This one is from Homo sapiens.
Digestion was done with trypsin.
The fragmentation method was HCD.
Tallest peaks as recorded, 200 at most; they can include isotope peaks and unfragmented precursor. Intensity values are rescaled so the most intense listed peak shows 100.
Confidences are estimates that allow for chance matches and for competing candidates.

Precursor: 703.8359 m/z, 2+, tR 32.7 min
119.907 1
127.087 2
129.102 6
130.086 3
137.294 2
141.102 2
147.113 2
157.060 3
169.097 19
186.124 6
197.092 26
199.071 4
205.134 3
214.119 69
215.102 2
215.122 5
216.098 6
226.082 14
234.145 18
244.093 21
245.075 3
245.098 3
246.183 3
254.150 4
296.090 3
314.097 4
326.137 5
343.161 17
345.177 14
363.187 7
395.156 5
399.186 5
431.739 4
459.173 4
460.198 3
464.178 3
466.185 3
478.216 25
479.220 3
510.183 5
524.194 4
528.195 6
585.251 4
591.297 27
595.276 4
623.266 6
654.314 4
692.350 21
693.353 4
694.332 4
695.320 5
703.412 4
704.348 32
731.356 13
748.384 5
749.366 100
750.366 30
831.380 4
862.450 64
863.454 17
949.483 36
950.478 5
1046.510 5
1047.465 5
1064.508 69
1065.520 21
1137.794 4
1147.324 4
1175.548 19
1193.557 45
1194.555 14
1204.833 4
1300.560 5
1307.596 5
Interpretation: VNEN(+0.98)SLGTLDESK
How sure: secure, 99%
Modifications: deamidation on N4
Calculated monoisotopic mass: 1405.6573 Da
Mass error: -0.0 ppm
Intensity explained: 82%
From protein: WW domain-binding protein 4 (WBP4, O75554)
Protein positions: 209-221
Organism: Homo sapiens
Measured neutral mass: 1405.657 Da
Stretches of unproven order: none
Annotated peaks:
m/z 129.102: y1-18
m/z 130.086: y1-17
m/z 147.113: y1
m/z 186.124: a2
m/z 197.092: b2-17
m/z 214.119: b2
m/z 215.122: b2 isotope
m/z 216.098: NE-28 internal
m/z 226.082: NE-18 internal
m/z 234.145: y2
m/z 244.093: NE internal
m/z 245.075: EN(+0.98) internal
m/z 245.098: NE internal isotope
m/z 326.137: b3-17
m/z 343.161: b3
m/z 345.177: y3-18
m/z 363.187: y3
m/z 460.198: y4-18
m/z 478.216: y4
m/z 479.220: y4 isotope
m/z 528.195: b5-17
m/z 591.297: y5
m/z 692.350: y6
m/z 693.353: y6 isotope
m/z 695.320: precursor-17^2+
m/z 731.356: y7-18
m/z 749.366: y7
m/z 750.366: y7 isotope
m/z 862.450: y8
m/z 863.454: y8 isotope
m/z 949.483: y9
m/z 950.478: y9 isotope
m/z 1046.510: y10-18
m/z 1064.508: y10
m/z 1065.520: y10 isotope
m/z 1175.548: y11-18
m/z 1193.557: y11
m/z 1194.555: y11 isotope
m/z 1307.596: y12